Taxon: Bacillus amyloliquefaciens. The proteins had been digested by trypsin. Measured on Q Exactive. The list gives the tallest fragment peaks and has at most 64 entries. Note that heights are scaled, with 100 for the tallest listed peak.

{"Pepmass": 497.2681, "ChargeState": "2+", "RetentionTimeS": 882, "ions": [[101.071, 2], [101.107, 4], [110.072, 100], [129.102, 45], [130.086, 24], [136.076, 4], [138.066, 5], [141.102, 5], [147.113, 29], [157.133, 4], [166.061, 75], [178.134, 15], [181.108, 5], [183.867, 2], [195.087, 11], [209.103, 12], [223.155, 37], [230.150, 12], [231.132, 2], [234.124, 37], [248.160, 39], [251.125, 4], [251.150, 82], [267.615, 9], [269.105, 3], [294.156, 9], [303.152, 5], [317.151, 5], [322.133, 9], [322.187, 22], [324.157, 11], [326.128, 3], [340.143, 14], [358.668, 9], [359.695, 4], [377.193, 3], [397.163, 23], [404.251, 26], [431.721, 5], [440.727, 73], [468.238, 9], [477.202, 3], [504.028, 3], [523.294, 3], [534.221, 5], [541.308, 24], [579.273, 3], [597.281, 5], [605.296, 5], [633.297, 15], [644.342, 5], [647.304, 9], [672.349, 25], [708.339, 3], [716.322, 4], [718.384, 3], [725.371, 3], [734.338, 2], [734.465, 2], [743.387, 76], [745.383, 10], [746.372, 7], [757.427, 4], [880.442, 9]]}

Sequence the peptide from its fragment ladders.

From precursor m/z 497.2681 and charge 2+, the neutral mass comes to 992.522 Da.

y ions in order from the C-terminus, measured from water plus a proton (19.018):
y1 147.113: +128.095 = K
y2 248.160: +101.047 = T
y? 404.251: +156.091 = possibly R, or G + V (order not shown)
y? 541.308: +137.057 = H
y? 672.349: +131.041 = M
y? 743.387: +71.038 = A
y? 880.442: +137.055 = H
Subtract the last y ion from the whole peptide (MH+): 113.09 = L/I

Reading the b ions from the N-terminus, with a proton (1.007) as the start:
b2 251.150: +250.143 = possibly H + L/I (order not shown)
b3 322.187: +71.037 = A
b? 647.304: +325.117 = a stretch that the mass alone does not identify
b? 746.372: +99.068 = V
Subtract the last b ion from the whole peptide (MH+, less water): 229.15 = possibly K + T (order not shown)

From b 647.304, y 404.251 and the neutral mass: 57.02 = G

Result: IHAMHGVTK, 992.523 Da (calculated). Telling L from I takes more than these masses.

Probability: 99%
Fragment ions: 101.107: Imm-K | 110.072: Imm-H | 129.102: y1-H2O | 130.086: y1-NH3 | 147.113: y1 | 181.108: HA-CO internal | 195.087: HG internal | 209.103: HA internal | 223.155: a2 | 230.150: y2-H2O | 231.132: y2-NH3 | 248.160: y2 | 251.150: b2 | 269.105: MH internal | 294.156: HGV internal | 322.187: b3 | 324.157: b6++ | 326.128: MHG internal | 340.143: HAM internal | 397.163: AMHG internal | 404.251: y4 | 431.721: y8-H2O++ | 440.727: y8++ | 477.202: HAMH internal | 523.294: y5-H2O | 541.308: y5 | 647.304: b6 | 672.349: y6 | 718.384: a7 | 725.371: y7-H2O | 743.387: y7 | 746.372: b7 | 880.442: y8